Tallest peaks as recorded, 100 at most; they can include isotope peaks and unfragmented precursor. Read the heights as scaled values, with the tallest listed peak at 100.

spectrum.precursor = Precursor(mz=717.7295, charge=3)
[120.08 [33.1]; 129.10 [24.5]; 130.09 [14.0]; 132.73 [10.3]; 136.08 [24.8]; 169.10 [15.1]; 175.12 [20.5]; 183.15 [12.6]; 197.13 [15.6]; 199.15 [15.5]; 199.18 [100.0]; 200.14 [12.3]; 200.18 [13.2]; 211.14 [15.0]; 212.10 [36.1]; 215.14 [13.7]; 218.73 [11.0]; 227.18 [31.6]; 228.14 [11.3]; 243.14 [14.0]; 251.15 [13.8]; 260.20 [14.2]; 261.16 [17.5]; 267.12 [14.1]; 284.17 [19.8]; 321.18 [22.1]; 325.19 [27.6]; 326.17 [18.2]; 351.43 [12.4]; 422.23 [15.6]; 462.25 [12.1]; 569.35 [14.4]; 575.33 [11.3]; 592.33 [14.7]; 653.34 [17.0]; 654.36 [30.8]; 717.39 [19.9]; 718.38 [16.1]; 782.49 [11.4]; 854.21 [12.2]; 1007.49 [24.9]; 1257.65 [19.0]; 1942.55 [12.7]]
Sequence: LLETLPNIHLSAQEGLTSSK (confidence 90%)
Precursor mass error: +3.9 ppm; Explained intensity: 40%; Protein match: DUF4132 domain-containing protein (PMI0561, B4ESQ1); Residues: 606-625; Protein's organism: Proteus mirabilis; Stretches of unproven order: E3-I8, H9-L10, S11-E14, G15-L16, S18-K20
Matched peaks:
y(3) +SSK	321.18
y(4) +T	422.23
y(6) +GL	592.33
y(10)	1007.49
y(12) +HL	1257.65
b(2) +LL	227.18
y(1)-H2O	129.10
y(1)-NH3	130.09
a(2)	199.18
internal LPN	325.19
internal PNIH	462.25
internal PNIHL	575.33
a(2) 13C	200.18

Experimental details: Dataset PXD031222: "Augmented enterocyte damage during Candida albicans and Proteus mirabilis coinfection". The study covers Candida albicans and Proteus mirabilis HI4320. The sample: strain: HI4320; medium: KBM cell culture medium; treatment: none (unconditioned medium); time: 5 h. Proteolysis: trypsin. Mass spectrometer used: Q Exactive HF.